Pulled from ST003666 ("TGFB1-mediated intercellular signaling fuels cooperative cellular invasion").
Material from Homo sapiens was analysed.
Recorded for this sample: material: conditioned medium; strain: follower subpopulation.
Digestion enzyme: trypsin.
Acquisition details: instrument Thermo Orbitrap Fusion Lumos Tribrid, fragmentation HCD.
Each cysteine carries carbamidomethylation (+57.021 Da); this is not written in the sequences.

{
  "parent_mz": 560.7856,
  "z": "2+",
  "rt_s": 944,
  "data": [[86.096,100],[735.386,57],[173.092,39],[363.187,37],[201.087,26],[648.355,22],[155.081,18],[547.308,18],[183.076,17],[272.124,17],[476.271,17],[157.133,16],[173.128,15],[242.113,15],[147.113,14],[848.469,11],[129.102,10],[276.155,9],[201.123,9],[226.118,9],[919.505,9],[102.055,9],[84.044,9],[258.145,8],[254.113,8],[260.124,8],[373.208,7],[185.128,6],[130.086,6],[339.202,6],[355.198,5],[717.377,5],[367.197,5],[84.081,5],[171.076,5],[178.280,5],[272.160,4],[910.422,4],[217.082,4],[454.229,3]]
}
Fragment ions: 84.081 imm(K-NH3); 86.096 imm(L/I); 129.102 y1-H2O; 130.086 y1-NH3; 147.113 y1; 258.145 b3
Putative IDs: {"IGSTCDLNLK": 0.35}
Measured neutral mass: 1119.557 Da